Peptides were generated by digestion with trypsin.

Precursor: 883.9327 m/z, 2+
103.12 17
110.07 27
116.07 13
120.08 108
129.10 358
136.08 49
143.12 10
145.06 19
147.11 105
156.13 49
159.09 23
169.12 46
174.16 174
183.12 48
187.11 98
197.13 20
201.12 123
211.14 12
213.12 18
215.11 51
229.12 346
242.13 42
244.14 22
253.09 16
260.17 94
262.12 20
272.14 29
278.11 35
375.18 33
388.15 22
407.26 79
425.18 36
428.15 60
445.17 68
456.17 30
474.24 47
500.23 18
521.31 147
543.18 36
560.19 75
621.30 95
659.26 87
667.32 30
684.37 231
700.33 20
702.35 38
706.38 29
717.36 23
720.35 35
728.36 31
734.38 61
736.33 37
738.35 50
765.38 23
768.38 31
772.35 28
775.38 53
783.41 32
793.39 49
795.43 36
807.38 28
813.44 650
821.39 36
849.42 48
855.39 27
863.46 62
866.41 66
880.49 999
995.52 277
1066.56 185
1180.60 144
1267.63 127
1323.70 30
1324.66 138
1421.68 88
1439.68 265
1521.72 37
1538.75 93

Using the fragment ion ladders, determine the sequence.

From precursor m/z 883.9327 and charge 2+, the neutral mass comes to 1765.851 Da.

From a start of water plus a proton (19.018), the y ions read from the C-terminal end:
y1 147.11: +128.09 = K
y3 407.26: +260.15 = a gap that fits F + L/I (order open)
y4 521.31: +114.05 = N
y5 684.37: +163.06 = Y
y7 880.49: +196.12 = a gap that fits P + V (order open)
y8 995.52: +115.03 = D
y9 1066.56: +71.04 = A
y10 1180.60: +114.04 = N
y11 1267.63: +87.03 = S
y12 1324.66: +57.03 = G
y13 1439.68: +115.02 = a mass that would fit D
y14 1538.75: +99.07 = V
Intact peptide (MH+) less the final y ion: 228.11 = a gap that fits D + L/I, or E + V, or M + P (order open)

Take a proton (1.007) as the start and read the b series from the N-terminus:
b2 229.12: +228.11 = a gap that fits D + L/I, or E + V, or M + P (order open)
b? 500.23: +271.11 = a gap that fits D + R (order open)
b? 772.35: +272.12 = an unread stretch

Reading, N- to C-terminus: <228.11>V<115.02>GSNAD<196.12>YN<260.15>K (unresolved stretches are given as masses).

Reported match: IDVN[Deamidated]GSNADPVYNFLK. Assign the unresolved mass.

228.11: ID, 228.111 by calculation
115.02: N[Deamidated], 115.027 by calculation
196.12: PV, 196.121 by calculation
260.15: FL, 260.152 by calculation
Its calculated mass is 1765.852 Da, and the precursor gives 1765.851.

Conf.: high, 99%
Annotated peaks: 880.49 -> y7 | 129.10 -> y1-H2O | 229.12 -> b2 | 995.52 -> y8 | 1439.68 -> y13 | 684.37 -> y5 | 1066.56 -> y9 | 521.31 -> y4 | 1180.60 -> y10 | 1324.66 -> y12 | 1267.63 -> y11 | 201.12 -> a2 | 120.08 -> imm F | 147.11 -> y1 | 621.30 -> internal PVYNF | 1538.75 -> y14 | 1421.68 -> y13-H2O | 407.26 -> y3 | 863.46 -> y7-NH3 | 136.08 -> imm Y | 1521.72 -> y14-NH3 | 425.18 -> internal YNF | 720.35 -> y13^2+ | 278.11 -> internal YN | 772.35 -> b8 | 388.15 -> internal SNAD | 197.13 -> internal PV | 145.06 -> internal GS | 500.23 -> b5